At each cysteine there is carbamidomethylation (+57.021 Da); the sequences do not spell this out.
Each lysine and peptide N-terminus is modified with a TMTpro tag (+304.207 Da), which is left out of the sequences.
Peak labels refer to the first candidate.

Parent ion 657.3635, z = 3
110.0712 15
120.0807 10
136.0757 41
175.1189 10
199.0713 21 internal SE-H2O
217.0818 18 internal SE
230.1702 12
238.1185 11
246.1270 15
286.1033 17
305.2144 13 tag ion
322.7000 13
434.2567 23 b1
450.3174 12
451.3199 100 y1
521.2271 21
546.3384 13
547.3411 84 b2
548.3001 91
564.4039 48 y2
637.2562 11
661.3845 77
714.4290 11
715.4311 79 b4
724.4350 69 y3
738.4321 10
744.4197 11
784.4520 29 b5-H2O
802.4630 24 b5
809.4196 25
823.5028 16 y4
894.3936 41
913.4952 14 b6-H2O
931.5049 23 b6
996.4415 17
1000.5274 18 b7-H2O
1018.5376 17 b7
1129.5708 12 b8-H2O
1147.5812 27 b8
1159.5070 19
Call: ELPASESEVCIK
Est. probability: 0.99
Monoisotopic mass: 1969.0687 Da
Bonds covered: 10 of 11
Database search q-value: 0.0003
Precursor neutral mass: 1969.069 Da

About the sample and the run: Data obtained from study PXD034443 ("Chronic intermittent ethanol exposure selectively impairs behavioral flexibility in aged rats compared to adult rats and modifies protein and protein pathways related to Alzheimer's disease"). Origin (species): Rattus norvegicus. Experimental condition: material: hippocampus; time: young adult (8 weeks old at start); tmt mix: ethanol gavage and water gavage rats; fraction: 18. Protein digestion was performed with trypsin. The measurements were made on Q Exactive HF.